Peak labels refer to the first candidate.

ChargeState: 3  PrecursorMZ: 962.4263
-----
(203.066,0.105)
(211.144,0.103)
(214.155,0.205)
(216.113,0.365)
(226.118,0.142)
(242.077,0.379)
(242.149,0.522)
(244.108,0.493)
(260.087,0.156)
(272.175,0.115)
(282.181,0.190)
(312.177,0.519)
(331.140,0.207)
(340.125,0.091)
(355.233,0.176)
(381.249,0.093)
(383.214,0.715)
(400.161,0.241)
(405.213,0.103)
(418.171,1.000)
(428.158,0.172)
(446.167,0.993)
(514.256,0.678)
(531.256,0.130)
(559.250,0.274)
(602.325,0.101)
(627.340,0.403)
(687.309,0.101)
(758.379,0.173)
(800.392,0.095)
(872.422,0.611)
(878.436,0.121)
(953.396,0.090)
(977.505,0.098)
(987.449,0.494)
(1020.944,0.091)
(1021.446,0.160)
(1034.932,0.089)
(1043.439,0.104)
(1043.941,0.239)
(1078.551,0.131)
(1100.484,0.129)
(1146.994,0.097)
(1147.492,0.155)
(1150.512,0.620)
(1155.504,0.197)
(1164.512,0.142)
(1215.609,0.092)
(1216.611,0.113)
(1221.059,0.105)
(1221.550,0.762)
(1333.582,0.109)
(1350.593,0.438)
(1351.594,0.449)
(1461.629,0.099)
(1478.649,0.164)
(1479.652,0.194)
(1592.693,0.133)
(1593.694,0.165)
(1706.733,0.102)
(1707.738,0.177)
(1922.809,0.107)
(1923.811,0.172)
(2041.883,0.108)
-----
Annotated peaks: {"312.177": "y2 +HR", "383.214": "y3 +A", "514.256": "y4 +M", "627.340": "y5 +L", "758.379": "y6 +M", "872.422": "y7 +N", "987.449": "y8 +D", "1150.512": "y9 +Y", "1221.550": "y10 +A", "1350.593": "y11 +E", "1478.649": "y12 +Q", "1592.693": "y13 +N", "1706.733": "y14 +N", "1922.809": "y16 +SE", "1043.439": "y17++ +Y", "203.066": "b2 +DS", "260.087": "b3 +G", "446.167": "b4 +W", "559.250": "b5 +I", "687.309": "b6 +Q", "800.392": "b7 +L", "1461.629": "y12-NH3", "953.396": "y16-NH3++", "1034.932": "y17-NH3++", "1155.504": "y19-NH3++", "242.077": "b3-H2O", "428.158": "b4-H2O", "418.171": "a4", "531.256": "a5", "214.155": "internal IQ-CO", "216.113": "internal GW-CO", "242.149": "internal IQ", "244.108": "internal GW", "331.140": "internal SGW", "355.233": "internal IQL", "405.213": "internal QLY", "1043.941": "y17++ iso1", "1351.594": "y11 iso1", "1479.652": "y12 iso1", "1593.694": "y13 iso1", "1707.738": "y14 iso1", "1923.811": "y16 iso1"}
What it could be:
- DSGWIQLYSENNQEAYDNMLMAHR | 99%
Share of listed intensity explained: 83%
Bond coverage: 20 of 23
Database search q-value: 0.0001
From protein: Pyruvate flavodoxin/ferredoxin oxidoreductase domain protein (Cthe_2392, A3DI15)
Neutral mass: 2884.257 Da
Order not fixed by the main ion series: D1-S2, S9-E10, H23-R24

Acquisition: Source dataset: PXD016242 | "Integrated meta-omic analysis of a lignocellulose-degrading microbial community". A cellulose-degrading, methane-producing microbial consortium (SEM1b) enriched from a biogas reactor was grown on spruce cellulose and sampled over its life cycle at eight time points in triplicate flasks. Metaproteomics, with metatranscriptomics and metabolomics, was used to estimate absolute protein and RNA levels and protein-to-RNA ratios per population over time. Experimental condition: organism: SEM1b microbial consortium (Ruminiclostridium thermocellum, Coprothermobacter proteolyticus, Methanothermobacter thermautotrophicus and others); material: cells from culture; medium: spruce cellulose medium; time: 13 h. Peptides were generated by digestion with trypsin. Note that the data were acquired on Q Exactive with HCD fragmentation.